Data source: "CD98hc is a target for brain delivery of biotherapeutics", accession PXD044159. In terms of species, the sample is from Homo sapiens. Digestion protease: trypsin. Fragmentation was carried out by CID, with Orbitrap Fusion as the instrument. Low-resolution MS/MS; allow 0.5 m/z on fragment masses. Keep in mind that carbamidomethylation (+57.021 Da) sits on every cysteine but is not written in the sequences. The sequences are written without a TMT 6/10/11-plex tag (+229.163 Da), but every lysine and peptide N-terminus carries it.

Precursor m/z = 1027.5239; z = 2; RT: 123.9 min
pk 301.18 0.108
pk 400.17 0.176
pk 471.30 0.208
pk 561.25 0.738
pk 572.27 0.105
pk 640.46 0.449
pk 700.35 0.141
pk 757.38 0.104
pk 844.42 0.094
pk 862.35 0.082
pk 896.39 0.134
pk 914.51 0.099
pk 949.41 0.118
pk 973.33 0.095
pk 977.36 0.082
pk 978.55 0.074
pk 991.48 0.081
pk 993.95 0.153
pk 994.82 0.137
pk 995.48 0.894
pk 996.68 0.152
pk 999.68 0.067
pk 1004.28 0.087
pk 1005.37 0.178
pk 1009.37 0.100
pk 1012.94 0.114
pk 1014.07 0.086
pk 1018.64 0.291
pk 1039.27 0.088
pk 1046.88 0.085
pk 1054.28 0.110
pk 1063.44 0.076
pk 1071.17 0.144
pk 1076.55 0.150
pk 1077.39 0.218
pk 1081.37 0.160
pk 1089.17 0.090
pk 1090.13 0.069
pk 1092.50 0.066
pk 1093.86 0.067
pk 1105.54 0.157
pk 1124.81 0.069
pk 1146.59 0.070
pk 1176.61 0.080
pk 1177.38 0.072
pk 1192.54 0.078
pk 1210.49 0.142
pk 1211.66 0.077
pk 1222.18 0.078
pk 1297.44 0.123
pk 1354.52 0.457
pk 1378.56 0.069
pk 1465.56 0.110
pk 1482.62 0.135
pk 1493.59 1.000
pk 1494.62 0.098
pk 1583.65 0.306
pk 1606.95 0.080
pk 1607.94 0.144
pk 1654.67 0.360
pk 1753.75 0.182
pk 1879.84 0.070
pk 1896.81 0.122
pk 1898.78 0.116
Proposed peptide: AVATQGSFNSWDWVTR
Estimated probability: 90%
Alternative assignments: nothing close
Molecular formula: C90[13C]4H137N24[15N]O27
Calculated monoisotopic mass: 2053.0220 Da
Precursor error: +5.5 ppm
Bond coverage: 13 of 15
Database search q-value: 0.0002
Source protein: Contactin-associated protein 1 (CNTNAP1, P78357)
Organism: Homo sapiens
Observed mass: 2053.033 Da
Order not fixed by the main ion series: W13-T15
Fragment ions: 301.18 (b1), 400.17 (b2), 471.30 (b3), 561.25 (y4), 572.27 (b4), 640.46 (y10-H2O^2), 700.35 (b5), 757.38 (b6), 844.42 (b7), 862.35 (y6), 949.41 (y7), 991.48 (b8), 1018.64 (parent-H2O^2), 1063.44 (y8), 1105.54 (b9), 1210.49 (y9), 1211.66 (y9 isotope), 1297.44 (y10), 1354.52 (y11), 1378.56 (b11), 1465.56 (y12-NH3), 1482.62 (y12), 1493.59 (b12), 1494.62 (b12 isotope), 1583.65 (y13), 1654.67 (y14), 1753.75 (y15), 1879.84 (b15)